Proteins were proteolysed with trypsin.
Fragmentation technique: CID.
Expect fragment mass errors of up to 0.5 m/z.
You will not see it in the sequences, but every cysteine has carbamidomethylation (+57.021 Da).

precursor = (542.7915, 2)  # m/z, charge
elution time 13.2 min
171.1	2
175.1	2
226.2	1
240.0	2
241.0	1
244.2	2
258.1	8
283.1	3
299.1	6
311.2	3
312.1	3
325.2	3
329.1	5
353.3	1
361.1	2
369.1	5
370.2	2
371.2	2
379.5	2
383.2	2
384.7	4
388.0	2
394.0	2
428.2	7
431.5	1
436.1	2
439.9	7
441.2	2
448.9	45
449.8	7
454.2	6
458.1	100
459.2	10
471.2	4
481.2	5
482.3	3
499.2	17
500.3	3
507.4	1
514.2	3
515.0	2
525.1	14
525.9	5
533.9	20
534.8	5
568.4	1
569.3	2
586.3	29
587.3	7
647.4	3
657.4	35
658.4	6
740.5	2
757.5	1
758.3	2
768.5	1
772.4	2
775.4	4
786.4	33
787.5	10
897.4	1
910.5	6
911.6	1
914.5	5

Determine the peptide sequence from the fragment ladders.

Neutral mass 1083.568 Da (precursor m/z 542.7915, 2+).

The y ladder begins at 19.018 (water plus a proton) and is read from the C-terminus:
y1 175.1: +156.1 = R
y? 361.1: +186.0 = a mass that would fit W, or A + D, or E + G, or S + V
y? 458.1: +97.0 = P
y? 586.3: +128.2 = K/Q
y? 657.4: +71.1 = A
y? 786.4: +129.0 = E
y? 914.5: +128.1 = K/Q
Last y ion to whole peptide (MH+): 170.1 = a mass that would fit A + V, or G + L/I

We read the b series from the N-terminus, starting from a proton (1.007):
b2 171.1: +170.1 = a mass that would fit A + V, or G + L/I
b3 299.1: +128.0 = K/Q
b4 428.2: +129.1 = E
b5 499.2: +71.0 = A
b? 910.5: +411.3 = residues left unassigned
Step from the last b ion to MH+ less water: 156.1 = R

Combined: <gap 170.1>(K/Q)EA(K/Q)P<gap 186.0>R. These steps give only the mass of each gap.

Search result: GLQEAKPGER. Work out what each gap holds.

- GL: calculated 170.106, observed 170.1
- GE: calculated 186.064, observed 186.0
Whole peptide: calculated 1083.567 Da, measured 1083.568.

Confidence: firm
Labelled peaks: 175.1 y1, 361.1 y3, 458.1 y4, 586.3 y5, 657.4 y6, 786.4 y7, 914.5 y8, 171.1 b2, 299.1 b3, 428.2 b4, 499.2 b5, 910.5 b9, 441.2 y4-NH3, 448.9 y8-H2O 2+, 481.2 b5-H2O, 471.2 a5, 533.9 precursor-H2O 2+, 459.2 y4 13C, 500.3 b5 13C, 587.3 y5 13C, 658.4 y6 13C, 787.5 y7 13C, 911.6 b9 13C